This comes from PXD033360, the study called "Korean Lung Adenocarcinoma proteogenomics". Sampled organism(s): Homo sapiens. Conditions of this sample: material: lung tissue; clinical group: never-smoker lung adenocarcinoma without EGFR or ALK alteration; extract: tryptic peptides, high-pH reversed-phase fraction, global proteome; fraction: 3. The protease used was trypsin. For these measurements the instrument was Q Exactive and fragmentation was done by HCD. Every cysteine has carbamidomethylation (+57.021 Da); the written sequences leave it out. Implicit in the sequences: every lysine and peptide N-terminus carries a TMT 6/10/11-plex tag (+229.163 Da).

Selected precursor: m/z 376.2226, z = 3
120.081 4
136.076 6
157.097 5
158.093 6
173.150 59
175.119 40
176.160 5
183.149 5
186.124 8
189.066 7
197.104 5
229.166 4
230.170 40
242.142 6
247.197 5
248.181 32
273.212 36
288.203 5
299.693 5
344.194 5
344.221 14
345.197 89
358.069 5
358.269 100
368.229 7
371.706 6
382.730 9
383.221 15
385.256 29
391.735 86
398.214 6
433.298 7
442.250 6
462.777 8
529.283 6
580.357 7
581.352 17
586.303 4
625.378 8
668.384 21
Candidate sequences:
#1 DPSGRPLR 99%
Modifications: only the fixed ones
Formula: C45[13C]4H84N15[15N]O14
Precursor error: +0.2 ppm
Matched intensity: 54%
Measured neutral mass: 1125.646 Da
Order not fixed by the main ion series: none
Assignments: y1-NH3 (158.093); y1 (175.119); whole tag (230.170); y2 (288.203); y5(2+) (299.693); b1 (345.197); y3-NH3 (368.229); b5(2+) (371.706); y7-H2O(2+) (382.730); y7-NH3(2+) (383.221); y3 (385.256); y7(2+) (391.735); int(PSGR) (398.214); b2 (442.250); b3 (529.283); y5-NH3 (581.352); b4 (586.303); y6-NH3 (668.384)